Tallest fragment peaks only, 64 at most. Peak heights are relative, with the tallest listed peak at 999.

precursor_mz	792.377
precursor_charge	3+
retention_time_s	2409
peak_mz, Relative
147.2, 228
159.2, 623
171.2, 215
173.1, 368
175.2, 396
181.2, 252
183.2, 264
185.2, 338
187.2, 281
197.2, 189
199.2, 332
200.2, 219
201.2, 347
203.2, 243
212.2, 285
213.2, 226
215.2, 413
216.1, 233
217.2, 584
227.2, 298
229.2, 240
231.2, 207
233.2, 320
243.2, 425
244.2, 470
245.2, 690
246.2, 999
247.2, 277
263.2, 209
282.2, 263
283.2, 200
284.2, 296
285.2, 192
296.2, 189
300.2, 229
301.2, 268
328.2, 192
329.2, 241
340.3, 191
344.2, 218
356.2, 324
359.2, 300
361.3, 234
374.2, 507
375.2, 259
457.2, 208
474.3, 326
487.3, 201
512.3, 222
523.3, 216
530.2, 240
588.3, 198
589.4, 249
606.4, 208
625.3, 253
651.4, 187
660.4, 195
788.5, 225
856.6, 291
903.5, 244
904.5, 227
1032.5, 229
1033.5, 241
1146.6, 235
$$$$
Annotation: 175.2 y1 | 181.2 y3++ | 217.2 a2 | 227.2 b2-H2O | 229.2 y2-NH3 | 244.2 b4++ | 245.2 b2 | 246.2 y2 | 344.2 y3-NH3 | 361.3 y3 | 374.2 b3 | 474.3 y4 | 487.3 b4 | 588.3 b5 | 589.4 y5 | 660.4 y6 | 788.5 y7 | 903.5 y8 | 1032.5 y9
Peptide call: DEELTPTTTEIIEDQADIDAR [0.99]
Explained intensity: 36% | Species: Apis mellifera | Residues whose order the peaks leave open: D1-E2, P6-I12

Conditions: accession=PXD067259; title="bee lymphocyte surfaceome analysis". Material from Apis mellifera was analysed. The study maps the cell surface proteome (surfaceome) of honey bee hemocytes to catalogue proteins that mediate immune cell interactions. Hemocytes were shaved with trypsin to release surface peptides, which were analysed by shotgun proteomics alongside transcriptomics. Sample details: material: hemocytes; extract: cell-surface tryptic shaving peptides. Digestion: trypsin. Note that the data were acquired on Orbitrap Exploris 240 with HCD fragmentation. Expect fragment mass errors of up to 0.5 m/z.